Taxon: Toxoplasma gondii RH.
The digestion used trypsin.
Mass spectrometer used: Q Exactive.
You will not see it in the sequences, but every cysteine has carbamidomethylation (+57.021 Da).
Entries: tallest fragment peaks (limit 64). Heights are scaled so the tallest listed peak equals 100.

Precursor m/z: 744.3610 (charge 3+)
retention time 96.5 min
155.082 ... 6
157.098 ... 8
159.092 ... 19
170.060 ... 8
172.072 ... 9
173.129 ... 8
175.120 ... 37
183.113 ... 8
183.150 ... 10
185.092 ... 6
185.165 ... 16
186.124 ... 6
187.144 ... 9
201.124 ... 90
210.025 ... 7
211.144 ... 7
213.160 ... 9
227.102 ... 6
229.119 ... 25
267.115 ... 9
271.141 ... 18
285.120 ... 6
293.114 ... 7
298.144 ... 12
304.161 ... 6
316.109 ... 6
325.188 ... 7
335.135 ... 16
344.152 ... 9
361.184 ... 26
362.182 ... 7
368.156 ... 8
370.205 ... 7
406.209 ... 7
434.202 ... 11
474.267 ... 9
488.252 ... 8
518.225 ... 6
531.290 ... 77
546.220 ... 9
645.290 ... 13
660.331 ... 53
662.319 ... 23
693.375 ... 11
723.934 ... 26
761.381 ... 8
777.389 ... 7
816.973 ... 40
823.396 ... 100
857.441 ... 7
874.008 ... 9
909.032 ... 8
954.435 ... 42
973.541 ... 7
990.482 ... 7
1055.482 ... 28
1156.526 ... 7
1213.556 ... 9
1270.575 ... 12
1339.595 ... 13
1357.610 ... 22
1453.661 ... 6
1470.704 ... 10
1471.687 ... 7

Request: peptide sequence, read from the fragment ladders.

The neutral mass calculated from the precursor m/z 744.3610 and charge 3+ is 2230.061 Da.

The y ladder begins at 19.018 (water plus a proton) and is read from the C-terminus:
y1 175.120: +156.102 = R
y2 304.161: +129.041 = E
y3 361.184: +57.023 = G
y4 474.267: +113.083 = L/I
y5 531.290: +57.023 = G
y6 660.331: +129.041 = E
y7 823.396: +163.065 = Y
y8 954.435: +131.039 = M
y9 1055.482: +101.047 = T
y10 1156.526: +101.044 = T
y11 1213.556: +57.030 = G
y12 1270.575: +57.019 = G
y13 1357.610: +87.035 = S
y14 1470.704: +113.094 = L/I
Delta mass, final y ion to intact peptide (MH+): 760.36 = a stretch of undetermined residues

For the b series, read from the N-terminus and start from a proton (1.007):
b2 229.119: +228.112 = possibly D + L/I, or E + V, or M + P
b? 662.319: +433.200 = a stretch of undetermined residues
b? 761.381: +99.062 = V

So far the sequence reads (228.112 Da)(433.200 Da)VLSGGTTMYEGLGER, with masses in place of the unread parts. Any L could be I.

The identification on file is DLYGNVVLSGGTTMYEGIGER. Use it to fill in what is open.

228.112: DL, 228.111 by calculation
433.200: YGNV, 433.196 by calculation
Total: 2230.058 Da calculated, 2230.061 Da from the precursor.

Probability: 99%
Interpreted peaks: internal GN = 172.07 | y1 = 175.12 | internal VL-CO = 185.17 | a2 = 201.12 | internal VL = 213.16 | b2 = 229.12 | internal GNV = 271.14 | internal YE = 293.11 | y2 = 304.16 | internal YGN = 335.14 | y3-NH3 = 344.15 | y3 = 361.18 | internal YGNV = 434.20 | y4 = 474.27 | y5 = 531.29 | b5-NH3 = 546.22 | b6-NH3 = 645.29 | y6 = 660.33 | b6 = 662.32 | b7 = 761.38 | y7 = 823.40 | b8-NH3 = 857.44 | y8 = 954.44 | y9 = 1055.48 | y10 = 1156.53 | y11 = 1213.56 | y12 = 1270.58 | y13-H2O = 1339.60 | y13 = 1357.61 | y14-NH3 = 1453.66 | y14 = 1470.70